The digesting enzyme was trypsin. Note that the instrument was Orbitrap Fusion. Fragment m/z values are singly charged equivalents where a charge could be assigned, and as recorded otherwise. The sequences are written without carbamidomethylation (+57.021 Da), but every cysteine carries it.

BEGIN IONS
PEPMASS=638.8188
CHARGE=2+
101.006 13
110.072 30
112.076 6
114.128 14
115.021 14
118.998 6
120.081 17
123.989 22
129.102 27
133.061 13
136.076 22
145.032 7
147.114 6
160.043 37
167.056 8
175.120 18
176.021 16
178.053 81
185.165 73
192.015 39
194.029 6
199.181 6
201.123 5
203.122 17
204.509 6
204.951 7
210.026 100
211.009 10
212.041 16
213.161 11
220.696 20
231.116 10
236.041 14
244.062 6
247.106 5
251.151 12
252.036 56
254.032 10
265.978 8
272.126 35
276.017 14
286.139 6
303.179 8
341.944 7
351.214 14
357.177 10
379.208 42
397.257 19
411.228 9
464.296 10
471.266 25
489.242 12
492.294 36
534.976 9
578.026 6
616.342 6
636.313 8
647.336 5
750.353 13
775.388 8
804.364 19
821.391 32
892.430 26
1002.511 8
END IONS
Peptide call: VGDLAANFGEQR, probability 0.99
Calculated monoisotopic mass: 1275.6208 Da; Precursor error: +1.8 ppm; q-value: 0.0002; Order not shown by the fragments: V1-D3, G9-E10
Ion assignments: immonium F = 120.081, a2 = 129.102, y1 = 175.120, b3 = 272.126, y2 = 303.179, y4 = 489.242, y5 = 636.313, y6 = 750.353, y7-17 = 804.364, y7 = 821.391, y8 = 892.430